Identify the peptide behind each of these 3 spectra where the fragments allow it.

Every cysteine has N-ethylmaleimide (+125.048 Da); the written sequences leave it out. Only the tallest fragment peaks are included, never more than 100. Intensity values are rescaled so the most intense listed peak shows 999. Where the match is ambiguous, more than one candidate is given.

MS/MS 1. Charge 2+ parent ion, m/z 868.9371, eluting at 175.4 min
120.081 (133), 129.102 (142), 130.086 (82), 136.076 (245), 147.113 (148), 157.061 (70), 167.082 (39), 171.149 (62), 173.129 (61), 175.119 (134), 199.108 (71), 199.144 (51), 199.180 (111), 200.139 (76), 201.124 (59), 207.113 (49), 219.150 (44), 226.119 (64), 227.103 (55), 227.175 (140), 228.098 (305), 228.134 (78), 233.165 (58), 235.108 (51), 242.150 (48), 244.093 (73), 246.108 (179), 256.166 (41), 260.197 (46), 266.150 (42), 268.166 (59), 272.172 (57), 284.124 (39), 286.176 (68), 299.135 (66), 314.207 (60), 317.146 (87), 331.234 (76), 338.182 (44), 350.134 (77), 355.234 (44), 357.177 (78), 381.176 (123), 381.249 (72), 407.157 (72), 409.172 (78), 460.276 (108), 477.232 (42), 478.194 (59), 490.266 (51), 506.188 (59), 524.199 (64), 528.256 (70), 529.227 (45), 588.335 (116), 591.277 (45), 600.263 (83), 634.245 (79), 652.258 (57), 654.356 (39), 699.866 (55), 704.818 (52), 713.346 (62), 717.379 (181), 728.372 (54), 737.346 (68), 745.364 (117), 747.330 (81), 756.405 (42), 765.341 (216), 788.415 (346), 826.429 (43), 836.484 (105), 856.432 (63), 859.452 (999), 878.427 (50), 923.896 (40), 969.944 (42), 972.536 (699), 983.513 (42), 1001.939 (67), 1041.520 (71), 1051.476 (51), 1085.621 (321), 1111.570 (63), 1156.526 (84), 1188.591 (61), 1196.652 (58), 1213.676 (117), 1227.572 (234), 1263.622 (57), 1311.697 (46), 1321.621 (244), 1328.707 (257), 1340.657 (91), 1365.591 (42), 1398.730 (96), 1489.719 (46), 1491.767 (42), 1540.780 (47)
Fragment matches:
  129.102 y1-H2O
  130.086 y1-NH3
  136.076 Imm-Y
  147.113 y1
  157.061 b2-H2O
  199.180 internal LI-CO
  207.113 internal AY-CO
  227.175 internal LI
  228.098 b3-H2O
  235.108 internal AY
  242.150 internal QL
  244.093 internal DQ
  246.108 b3
  256.166 internal IAA
  260.197 y2
  314.207 y3-NH3
  331.234 y3
  350.134 internal AYD
  355.234 internal QLI
  357.177 internal DQL
  381.176 a4
  407.157 internal YDQ
  409.172 b4
  460.276 y4
  478.194 internal AYDQ
  506.188 b5-H2O
  524.199 b5
  588.335 y5
  634.245 b6-H2O
  652.258 b6
  717.379 y6
  737.346 a7
  747.330 b7-H2O
  765.341 b7
  788.415 y7
  859.452 y8
  878.427 b8
  972.536 y9
  1085.621 y10
  1196.652 y11-NH3
  1213.676 y11
  1328.707 y12
  1491.767 y13
Rank 1: SSAYDQLIAAEQQ[Deamidated]AIK - high or SSAYDQLIAAEQ[Deamidated]QAIK - very low
Same sequence; the site is what is uncertain.

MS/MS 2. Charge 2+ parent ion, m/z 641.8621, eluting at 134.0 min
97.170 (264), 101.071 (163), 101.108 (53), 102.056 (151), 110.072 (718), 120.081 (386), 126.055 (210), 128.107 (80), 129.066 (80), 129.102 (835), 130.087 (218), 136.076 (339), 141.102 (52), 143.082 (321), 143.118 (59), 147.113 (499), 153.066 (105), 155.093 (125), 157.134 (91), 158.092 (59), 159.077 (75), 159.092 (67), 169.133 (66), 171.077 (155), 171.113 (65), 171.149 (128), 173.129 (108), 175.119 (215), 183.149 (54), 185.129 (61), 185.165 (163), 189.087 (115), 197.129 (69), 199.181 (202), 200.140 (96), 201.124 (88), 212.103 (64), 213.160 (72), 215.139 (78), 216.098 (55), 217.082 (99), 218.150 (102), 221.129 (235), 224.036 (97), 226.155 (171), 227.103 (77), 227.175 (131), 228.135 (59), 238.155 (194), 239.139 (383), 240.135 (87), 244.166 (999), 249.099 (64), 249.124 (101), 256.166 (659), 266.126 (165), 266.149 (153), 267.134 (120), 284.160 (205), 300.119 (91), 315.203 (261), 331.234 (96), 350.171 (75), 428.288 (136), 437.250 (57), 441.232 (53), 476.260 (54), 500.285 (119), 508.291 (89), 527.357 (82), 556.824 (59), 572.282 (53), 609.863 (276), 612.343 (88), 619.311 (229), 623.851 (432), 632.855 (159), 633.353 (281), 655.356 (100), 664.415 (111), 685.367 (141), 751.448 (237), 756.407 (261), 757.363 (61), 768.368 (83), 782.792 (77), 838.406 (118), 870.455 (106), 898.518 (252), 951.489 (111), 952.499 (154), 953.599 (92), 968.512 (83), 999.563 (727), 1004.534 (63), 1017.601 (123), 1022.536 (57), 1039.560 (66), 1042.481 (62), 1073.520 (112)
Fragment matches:
  101.071 Imm-Q
  101.108 Imm-K
  110.072 Imm-H
  120.081 Imm-F
  129.102 y1-H2O
  130.087 y1-NH3
  143.082 a1
  147.113 y1
  157.134 internal LA-CO
  171.077 b1
  185.129 internal LA
  185.165 internal VL-CO
  197.129 internal IT-H2O
  213.160 internal VL
  215.139 internal IT
  221.129 internal TF-CO
  226.155 y2-H2O
  244.166 y2
  249.124 internal TF
  256.166 a2
  266.149 b2-H2O
  267.134 b2-NH3
  284.160 b2
  315.203 y3
  428.288 y4
  437.250 internal SHVL
  500.285 y9++
  527.357 y5
  556.824 y10++
  619.311 b5
  632.855 p-H2O++
  633.353 p-NH3++
  664.415 y6
  751.448 y7
  838.406 b7-NH3
  898.518 y8
  951.489 b8-NH3
  968.512 b8
  999.563 y9
  1022.536 b9-NH3
  1039.560 b9
Rank 1: [Acetyl]-QITFSHVLAPK - low

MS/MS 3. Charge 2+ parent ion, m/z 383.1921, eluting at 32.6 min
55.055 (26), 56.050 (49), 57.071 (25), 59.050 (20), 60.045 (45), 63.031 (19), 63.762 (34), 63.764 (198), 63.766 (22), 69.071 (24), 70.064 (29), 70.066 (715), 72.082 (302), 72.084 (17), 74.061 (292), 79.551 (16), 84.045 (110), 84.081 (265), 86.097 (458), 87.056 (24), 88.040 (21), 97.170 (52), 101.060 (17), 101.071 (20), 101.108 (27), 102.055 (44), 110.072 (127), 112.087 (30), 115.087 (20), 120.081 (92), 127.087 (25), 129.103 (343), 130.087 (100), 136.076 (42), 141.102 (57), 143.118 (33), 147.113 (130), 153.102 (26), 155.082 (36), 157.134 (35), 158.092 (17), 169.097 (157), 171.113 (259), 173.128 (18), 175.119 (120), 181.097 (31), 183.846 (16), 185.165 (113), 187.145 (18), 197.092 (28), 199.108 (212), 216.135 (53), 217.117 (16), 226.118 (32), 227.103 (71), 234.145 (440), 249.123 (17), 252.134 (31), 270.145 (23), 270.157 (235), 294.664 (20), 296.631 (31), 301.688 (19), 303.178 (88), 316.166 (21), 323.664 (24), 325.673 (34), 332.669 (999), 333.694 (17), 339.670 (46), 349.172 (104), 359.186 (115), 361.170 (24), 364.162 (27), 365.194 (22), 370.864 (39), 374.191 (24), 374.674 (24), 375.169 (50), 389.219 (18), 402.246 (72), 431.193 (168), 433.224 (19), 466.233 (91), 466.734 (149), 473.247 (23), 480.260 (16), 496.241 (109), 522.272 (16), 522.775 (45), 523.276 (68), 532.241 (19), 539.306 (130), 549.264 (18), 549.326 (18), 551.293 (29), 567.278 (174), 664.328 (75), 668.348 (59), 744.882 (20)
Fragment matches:
  60.045 Imm-S
  70.066 Imm-P
  74.061 a1
  84.081 Imm-K-NH3
  101.108 Imm-K
  120.081 Imm-F
  129.103 y1-H2O
  130.087 y1-NH3
  141.102 internal PA-CO
  147.113 y1
  169.097 internal PA
  171.113 a2
  181.097 b2-H2O
  199.108 b2
  216.135 y2-H2O
  217.117 y2-NH3
  234.145 y2
  252.134 b3-H2O
  270.145 b3
  316.166 internal PAF
  323.664 y6-H2O++
  332.669 y6++
  349.172 y3
  374.191 p-H2O++
  431.193 internal PAFN[Deamidated]
  496.241 y4
  532.241 b5
  549.264 y5-H2O
  567.278 y5
  664.328 y6
Rank 1: TPAFN[Deamidated]SK - very high

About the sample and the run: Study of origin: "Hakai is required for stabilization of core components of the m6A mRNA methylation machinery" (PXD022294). The sample derives from Drosophila melanogaster. Sample conditions: strain: S2R+; material: cells; genotype: control knockdown (lacZ dsRNA). Digested with trypsin. Acquisition details: instrument Q Exactive Plus, fragmentation HCD.